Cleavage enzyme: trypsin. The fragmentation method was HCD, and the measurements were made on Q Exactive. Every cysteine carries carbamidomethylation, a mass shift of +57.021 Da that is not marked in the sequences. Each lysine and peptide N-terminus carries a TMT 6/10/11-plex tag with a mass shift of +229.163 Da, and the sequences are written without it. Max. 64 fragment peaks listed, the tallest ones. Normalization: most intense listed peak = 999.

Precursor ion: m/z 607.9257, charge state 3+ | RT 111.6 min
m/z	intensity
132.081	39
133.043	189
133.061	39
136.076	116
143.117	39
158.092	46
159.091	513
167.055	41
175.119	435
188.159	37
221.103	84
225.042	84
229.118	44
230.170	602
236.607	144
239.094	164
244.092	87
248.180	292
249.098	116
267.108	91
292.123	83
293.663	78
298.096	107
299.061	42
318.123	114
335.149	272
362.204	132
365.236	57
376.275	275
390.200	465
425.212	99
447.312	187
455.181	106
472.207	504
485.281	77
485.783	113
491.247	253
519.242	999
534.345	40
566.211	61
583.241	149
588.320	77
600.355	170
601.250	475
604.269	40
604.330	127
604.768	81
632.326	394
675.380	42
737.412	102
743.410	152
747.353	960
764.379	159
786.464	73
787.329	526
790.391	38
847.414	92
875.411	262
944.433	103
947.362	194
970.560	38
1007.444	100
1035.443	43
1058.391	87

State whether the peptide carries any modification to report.
No modifications to list.

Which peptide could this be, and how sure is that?
CELDQCWEHCR (confidence 0.99)

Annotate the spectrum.
mz,ion
175.119,y1 +R
335.149,y2 +C
472.207,y3 +H
236.607,y3 2+
601.250,y4 +E
787.329,y5 +W
947.362,y6 +C
390.200,b1 +C
519.242,b2 +E
632.326,b3 +L
747.353,b4 +D
875.411,b5 +Q
1035.443,b6 +C
158.092,y1-NH3
318.123,y2-NH3
455.181,y3-NH3
583.241,y4-H2O
292.123,y4-H2O 2+
1058.391,y7-NH3
362.204,a1
491.247,a2
604.330,a3
847.414,a5
1007.444,a6
229.118,LD internal
244.092,DQ internal
249.098,EH-H2O internal
267.108,EH internal
298.096,HC internal
133.043,immonium C(cam)
159.091,immonium W
230.170,tag ion